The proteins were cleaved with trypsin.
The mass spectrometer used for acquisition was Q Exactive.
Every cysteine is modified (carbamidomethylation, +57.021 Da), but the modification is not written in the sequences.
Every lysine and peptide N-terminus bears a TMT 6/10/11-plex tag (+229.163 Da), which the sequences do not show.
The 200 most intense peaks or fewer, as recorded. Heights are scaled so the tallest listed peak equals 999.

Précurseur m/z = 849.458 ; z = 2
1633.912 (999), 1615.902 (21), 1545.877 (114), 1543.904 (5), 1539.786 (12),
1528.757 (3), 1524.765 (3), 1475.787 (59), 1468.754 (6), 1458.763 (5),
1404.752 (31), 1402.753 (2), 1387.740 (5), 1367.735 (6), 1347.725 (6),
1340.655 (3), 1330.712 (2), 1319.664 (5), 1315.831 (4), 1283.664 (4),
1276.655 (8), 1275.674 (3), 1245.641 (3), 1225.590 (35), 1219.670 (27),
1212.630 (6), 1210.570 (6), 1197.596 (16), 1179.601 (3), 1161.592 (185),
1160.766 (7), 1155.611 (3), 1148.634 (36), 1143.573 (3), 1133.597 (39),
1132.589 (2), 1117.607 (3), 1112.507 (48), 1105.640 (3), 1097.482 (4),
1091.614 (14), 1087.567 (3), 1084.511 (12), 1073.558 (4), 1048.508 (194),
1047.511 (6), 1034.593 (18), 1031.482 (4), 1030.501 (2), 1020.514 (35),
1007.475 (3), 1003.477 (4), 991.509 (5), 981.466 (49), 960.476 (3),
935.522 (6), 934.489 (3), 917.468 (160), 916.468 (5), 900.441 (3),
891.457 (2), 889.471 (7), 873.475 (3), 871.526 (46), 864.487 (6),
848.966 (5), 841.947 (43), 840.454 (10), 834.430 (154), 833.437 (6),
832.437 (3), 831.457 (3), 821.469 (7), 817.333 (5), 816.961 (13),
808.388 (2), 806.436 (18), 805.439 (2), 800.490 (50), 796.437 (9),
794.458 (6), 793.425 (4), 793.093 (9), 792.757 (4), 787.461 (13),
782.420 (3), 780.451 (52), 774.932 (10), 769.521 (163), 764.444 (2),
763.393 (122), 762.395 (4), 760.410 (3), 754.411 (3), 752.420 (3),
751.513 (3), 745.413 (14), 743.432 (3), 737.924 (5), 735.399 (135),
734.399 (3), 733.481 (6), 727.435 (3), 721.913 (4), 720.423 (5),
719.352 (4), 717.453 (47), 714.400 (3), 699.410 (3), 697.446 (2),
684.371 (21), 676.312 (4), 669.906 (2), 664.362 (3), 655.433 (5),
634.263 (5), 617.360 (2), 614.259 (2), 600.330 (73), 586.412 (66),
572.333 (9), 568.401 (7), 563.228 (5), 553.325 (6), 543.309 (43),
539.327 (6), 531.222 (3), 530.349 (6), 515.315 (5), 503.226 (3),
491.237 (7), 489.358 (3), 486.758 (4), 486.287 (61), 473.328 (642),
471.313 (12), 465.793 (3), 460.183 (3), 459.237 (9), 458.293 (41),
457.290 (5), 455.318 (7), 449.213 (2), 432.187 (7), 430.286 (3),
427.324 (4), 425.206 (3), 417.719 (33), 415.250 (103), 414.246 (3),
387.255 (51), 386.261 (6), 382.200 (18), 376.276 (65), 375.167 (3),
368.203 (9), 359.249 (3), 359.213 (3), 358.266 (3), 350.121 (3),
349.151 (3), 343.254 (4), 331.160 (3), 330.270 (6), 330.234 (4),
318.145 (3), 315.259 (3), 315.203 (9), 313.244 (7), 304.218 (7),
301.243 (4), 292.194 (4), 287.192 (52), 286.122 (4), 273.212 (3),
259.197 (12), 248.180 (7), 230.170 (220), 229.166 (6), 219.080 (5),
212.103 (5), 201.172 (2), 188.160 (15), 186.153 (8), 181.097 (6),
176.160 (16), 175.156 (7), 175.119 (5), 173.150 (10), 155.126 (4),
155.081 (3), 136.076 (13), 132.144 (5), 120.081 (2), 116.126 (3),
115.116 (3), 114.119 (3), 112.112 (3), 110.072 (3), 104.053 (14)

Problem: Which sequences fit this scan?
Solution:
* GQAGGYAM(ox)MLPK | 0.99

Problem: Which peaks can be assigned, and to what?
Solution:
ion	m/z
y2	473.328
whole tag	230.170
b9-CH4SO	1048.508
b10-CH4SO	1161.592
b8-CH4SO	917.468
b7	834.430
a6	735.399
b6	763.393
b2	415.250
b5	600.330
y3	586.412
y1	376.276
b3	486.287
b1	287.192
a2	387.255
y5-CH4SO	800.490
b8	981.466
b9	1112.507
y4	717.453
y6-CH4SO	871.526
b4	543.309
a3	458.293
y9-CH4SO	1148.634
b10	1225.590
y10-CH4SO	1219.670
a7	806.436
y7-CH4SO	1034.593
a10	1197.596
immonium M	104.053
y8-CH4SO	1091.614
immonium Y	136.076
a9	1084.511
a1	259.197
prec-H2O²⁺	840.454
a5	572.333
y3-H2O	568.401
y2-H2O	455.318
y9	1212.630
y11-CH4SO	1347.725
y6	935.522
y5	864.487
a4	515.315
y10	1283.664
y1-NH3	359.249
y1-H2O	358.266
y8	1155.611
internal-AGGY	349.151
internal-AM(ox)M	350.121

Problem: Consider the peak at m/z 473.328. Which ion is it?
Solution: That peak, m/z 473.328, is y2: the last 2 residues (PK), charge 1+.

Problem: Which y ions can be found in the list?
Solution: y1, y2, y3, y4, y5, y6, y8, y9 and y10.

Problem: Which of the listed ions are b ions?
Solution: b1, b2, b3, b4, b5, b6, b7, b8, b9 and b10.